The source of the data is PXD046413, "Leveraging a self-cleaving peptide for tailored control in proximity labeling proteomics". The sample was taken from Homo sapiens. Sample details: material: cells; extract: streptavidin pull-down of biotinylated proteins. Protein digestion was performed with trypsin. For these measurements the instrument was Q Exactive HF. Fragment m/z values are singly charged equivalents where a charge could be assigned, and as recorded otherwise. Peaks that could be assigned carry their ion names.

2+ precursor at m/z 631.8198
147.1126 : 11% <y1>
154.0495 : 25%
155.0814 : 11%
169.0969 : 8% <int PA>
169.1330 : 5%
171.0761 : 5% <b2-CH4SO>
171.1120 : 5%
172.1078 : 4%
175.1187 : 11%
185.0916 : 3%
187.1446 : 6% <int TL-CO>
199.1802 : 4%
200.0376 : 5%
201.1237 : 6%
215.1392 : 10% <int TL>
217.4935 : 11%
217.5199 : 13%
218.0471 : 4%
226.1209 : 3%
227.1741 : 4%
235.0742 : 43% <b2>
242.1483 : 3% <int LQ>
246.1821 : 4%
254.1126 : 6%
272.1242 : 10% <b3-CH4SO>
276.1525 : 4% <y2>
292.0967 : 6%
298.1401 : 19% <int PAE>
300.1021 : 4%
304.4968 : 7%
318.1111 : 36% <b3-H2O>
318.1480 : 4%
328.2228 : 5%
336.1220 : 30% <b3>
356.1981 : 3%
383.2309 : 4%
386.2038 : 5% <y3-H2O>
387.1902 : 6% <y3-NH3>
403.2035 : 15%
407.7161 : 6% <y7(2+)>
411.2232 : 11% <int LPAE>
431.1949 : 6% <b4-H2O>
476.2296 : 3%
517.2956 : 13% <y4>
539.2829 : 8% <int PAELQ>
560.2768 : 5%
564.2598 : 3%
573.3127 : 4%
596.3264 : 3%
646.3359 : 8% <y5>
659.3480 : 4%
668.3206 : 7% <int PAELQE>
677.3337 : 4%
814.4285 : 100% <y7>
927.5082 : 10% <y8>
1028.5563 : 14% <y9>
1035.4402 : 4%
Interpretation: SM(+15.99)TLPAELQEK
Reliability: 99%
Modified residues: oxidation on M2; Calculated mass: 1261.6224 Da; Share of listed intensity explained: 65%; Protein match: 5-taurinomethyluridine-[tRNA] synthase subunit MTO1, mitochondrial (MTO1, Q9Y2Z2); Measured neutral mass: 1261.625 Da